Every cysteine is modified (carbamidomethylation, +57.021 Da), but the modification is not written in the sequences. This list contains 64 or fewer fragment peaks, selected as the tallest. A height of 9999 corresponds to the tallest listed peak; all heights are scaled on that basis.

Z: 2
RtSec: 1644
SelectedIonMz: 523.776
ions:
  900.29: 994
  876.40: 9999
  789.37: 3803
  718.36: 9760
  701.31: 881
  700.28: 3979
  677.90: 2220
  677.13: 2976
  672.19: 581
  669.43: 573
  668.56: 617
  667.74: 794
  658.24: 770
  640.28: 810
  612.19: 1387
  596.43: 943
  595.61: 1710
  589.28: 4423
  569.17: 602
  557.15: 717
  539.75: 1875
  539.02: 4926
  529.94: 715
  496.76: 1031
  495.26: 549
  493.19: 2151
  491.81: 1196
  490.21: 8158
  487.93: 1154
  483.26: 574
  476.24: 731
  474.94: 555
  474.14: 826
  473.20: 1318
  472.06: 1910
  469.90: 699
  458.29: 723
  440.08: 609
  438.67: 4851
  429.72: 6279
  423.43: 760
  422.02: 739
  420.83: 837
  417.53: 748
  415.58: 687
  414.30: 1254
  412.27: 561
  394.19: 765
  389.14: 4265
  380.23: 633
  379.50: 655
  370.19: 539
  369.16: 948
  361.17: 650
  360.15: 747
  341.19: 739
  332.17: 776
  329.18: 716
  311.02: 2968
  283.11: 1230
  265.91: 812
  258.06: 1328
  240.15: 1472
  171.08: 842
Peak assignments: y_3 +GQK = 332.17; y_4 +G = 389.14; y_5 +T = 490.21; y_6 +V = 589.28; y_7 +T[Formyl] = 718.36; y_8 +A = 789.37; y_9 +S = 876.40; y_9++ = 438.67; y_10++ +L = 495.26; b_2 +GL = 171.08; b_3 +S = 258.06; b_4 +A = 329.18; b_5 +T[Formyl] = 458.29; b_6 +V = 557.15; b_7 +T = 658.24; b_10 +GGQ = 900.29; b_3-H2O = 240.15; b_5-H2O = 440.08; b_7-H2O = 640.28
Peptide candidates:
#1 GLSAT[Formyl]VTGGQK (confidence 0.90)
PTMs: formylation on T5 | Molecular formula: C43H75N13O17 | Calculated mass: 1045.5404 Da | Explained intensity: 48% | Backbone bonds with an ion: 9 of 10 | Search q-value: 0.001

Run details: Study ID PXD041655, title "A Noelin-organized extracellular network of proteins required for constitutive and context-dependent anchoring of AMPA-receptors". Species listed for the study: Mus musculus and Rattus norvegicus. Experimental condition: method: Orbitrap Elite, nanoLC-MS/MS, CID top-10, positive; genotype: wild type; treatment: affinity purification with anti-GluA1-4 antibody mix. The enzyme used for digestion was trypsin. Fragmentation = CID. Fragment m/z values are accurate only to about 0.5.